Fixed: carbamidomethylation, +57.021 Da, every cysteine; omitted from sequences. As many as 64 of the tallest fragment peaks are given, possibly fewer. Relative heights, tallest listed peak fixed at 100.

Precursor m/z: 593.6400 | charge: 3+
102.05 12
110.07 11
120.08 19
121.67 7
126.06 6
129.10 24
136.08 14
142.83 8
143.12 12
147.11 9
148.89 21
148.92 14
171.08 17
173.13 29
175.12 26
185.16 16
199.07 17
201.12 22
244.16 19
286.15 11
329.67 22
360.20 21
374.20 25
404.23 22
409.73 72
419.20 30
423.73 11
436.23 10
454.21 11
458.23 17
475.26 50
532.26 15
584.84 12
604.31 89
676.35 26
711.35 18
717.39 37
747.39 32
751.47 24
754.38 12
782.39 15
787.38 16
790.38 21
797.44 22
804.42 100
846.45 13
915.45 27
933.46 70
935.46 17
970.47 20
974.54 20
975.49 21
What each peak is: 175.12 = y1 +R | 404.23 = y3 +TQ | 475.26 = y4 +A | 604.31 = y5 +E | 717.39 = y6 +L | 804.42 = y7 +S | 933.46 = y8 +E | 419.20 = b3 +RFD | 676.35 = b5 +KE | 747.39 = b6 +A | 374.20 = b6 2+ | 846.45 = b7 +V | 423.73 = b7 2+ | 975.49 = b8 +E | 286.15 = y2-NH3 | 458.23 = y4-NH3 | 915.45 = y8-H2O | 329.67 = b5-H2O 2+ | 173.13 = int(SL-CO) | 201.12 = int(SL) | 102.05 = Imm-E | 120.08 = Imm-F
Putative peptide: RFDKEAVESLEATQR
Confidence in the match: near certain, 99%
Mods: none
Precursor error: +1.3 ppm
Share of listed intensity explained: 58%
Backbone bonds with an ion: 10 of 14
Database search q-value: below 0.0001
Protein: NADPH-glutathione reductase (TGME49_219130, S8G8P1)
Organism: Toxoplasma gondii

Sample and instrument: The sample material stems from Toxoplasma gondii ME49. Recorded for this sample: strain: ME49; extract: in-gel tryptic digest. Digest: trypsin. Instrument of acquisition: Orbitrap Eclipse.